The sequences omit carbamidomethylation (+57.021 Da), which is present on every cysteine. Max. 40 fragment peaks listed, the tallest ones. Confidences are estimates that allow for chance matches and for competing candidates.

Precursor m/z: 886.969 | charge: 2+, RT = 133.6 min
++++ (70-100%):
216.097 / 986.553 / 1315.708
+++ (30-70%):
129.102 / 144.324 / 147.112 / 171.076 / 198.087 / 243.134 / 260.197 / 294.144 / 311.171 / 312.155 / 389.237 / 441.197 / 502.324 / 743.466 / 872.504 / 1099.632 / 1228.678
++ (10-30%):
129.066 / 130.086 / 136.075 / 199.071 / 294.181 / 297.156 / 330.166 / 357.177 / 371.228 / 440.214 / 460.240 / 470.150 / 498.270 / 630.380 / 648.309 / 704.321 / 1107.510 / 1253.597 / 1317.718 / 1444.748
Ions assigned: y1 (147.11) | y2 (260.20) | y3 (389.24) | y4 (502.32) | y5 (630.38) | y6 (743.47) | y7 (872.50) | y8 (986.55) | y9 (1099.63) | y10 (1228.68) | y11 (1315.71) | y12 (1444.75) | b2 (216.10) | y1-H2O (129.10) | y1-NH3 (130.09) | y3-H2O (371.23) | b2-H2O (198.09) | b2-NH3 (199.07) | b3-H2O (311.17) | b3-NH3 (312.16) | b4-H2O (440.21) | b4-NH3 (441.20) | b11-H2O (1253.60) | int LE (243.13) | int SLE (330.17) | int ELN (357.18)
ID: QSLESELNELQIELK
Probability: 0.99
Other contenders: none in contention
Modifications: none
Monoisotopic mass: 1771.9204 Da
Explained intensity: 76%
Bonds covered: 13 of 14
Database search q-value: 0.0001
Source protein: Myosin-9 (MYH9, A0A671YDP7)
Observed mass: 1771.923 Da
Order not fixed by the main ion series: Q1-S2

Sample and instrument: Biological source: Sparus aurata. Sample conditions: material: skin mucus; treatment: hypoxia. Peptides were generated by digestion with trypsin. The data come from Q Exactive.